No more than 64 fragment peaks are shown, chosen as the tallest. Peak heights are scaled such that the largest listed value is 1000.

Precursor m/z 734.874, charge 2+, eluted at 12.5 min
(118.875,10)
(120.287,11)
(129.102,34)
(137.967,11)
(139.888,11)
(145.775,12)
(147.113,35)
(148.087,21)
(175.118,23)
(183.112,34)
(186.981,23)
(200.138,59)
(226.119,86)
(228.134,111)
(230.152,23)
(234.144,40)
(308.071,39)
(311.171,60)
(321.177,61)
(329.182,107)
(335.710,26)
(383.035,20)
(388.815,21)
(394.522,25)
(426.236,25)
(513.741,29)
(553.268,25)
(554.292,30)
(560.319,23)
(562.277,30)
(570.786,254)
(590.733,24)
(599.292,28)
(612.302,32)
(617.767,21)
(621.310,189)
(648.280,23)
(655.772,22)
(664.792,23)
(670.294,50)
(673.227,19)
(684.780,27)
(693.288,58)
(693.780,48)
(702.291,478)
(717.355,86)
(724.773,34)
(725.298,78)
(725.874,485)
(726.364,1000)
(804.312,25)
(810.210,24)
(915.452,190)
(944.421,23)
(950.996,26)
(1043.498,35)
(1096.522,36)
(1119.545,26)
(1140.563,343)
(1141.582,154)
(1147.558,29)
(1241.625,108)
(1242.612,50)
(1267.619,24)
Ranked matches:
1. QVTPQPEEQKER (99%)
Modifications: none
Explained intensity: 63%
Backbone bonds with an ion: 6 of 11
Residues the ladder does not order: Q1-V2, P6-E8, Q9-E11
Peaks accounted for: {"175.12": "y_1", "200.14": "a_2", "226.12": "int PQ", "228.13": "b_2", "311.17": "b_3-H2O", "329.18": "b_3", "426.24": "b_4", "513.74": "y_8-NH3++", "554.29": "b_5", "560.32": "y_4", "562.28": "y_9-NH3++", "570.79": "y_9++", "612.30": "y_10-H2O++", "621.31": "y_10++", "725.87": "prec-H2O++", "726.36": "prec-NH3++", "915.45": "y_7", "1043.50": "y_8", "1140.56": "y_9", "1241.63": "y_10"}

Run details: The sample: run type: standard. How were the ions fragmented? By HCD. Origin: chemical peptide synthesis.